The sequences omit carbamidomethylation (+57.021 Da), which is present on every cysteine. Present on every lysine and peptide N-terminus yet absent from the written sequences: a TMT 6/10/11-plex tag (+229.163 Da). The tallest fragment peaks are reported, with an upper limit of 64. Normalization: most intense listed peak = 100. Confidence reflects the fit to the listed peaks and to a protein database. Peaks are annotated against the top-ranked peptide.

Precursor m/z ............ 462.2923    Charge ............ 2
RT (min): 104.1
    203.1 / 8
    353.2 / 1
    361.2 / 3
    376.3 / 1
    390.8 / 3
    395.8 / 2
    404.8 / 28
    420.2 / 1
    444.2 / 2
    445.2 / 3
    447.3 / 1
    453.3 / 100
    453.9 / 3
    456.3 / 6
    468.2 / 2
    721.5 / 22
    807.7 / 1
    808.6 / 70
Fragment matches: 203.1 -> y2, 468.2 -> y5, 456.3 -> b2, 721.5 -> b5, 808.6 -> b6, 353.2 -> y4-H2O, 453.3 -> prec-H2O^2+
Proposed sequence: LLPPASP 75%; alternatively LIPPASP 5%; alternatively ILPPASP 5%
The I/L forms fit the peaks equally well.
Precursor neutral mass: 922.570 Da

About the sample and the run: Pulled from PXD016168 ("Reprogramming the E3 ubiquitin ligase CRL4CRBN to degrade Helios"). Species: Homo sapiens. Sample details: run type: fraction series; strain: Jurkat; material: cells; health: T-cell acute lymphoblastic leukemia cell line; time: 4 hours; tmt channels: vehicle (DMSO) x3, ALV1 1 µM, ALV2 1 µM; fraction: 2. Digestion was done with trypsin. Spectra were acquired by CID fragmentation; the instrument was Orbitrap Fusion Lumos. Fragment tolerance: 0.5 m/z.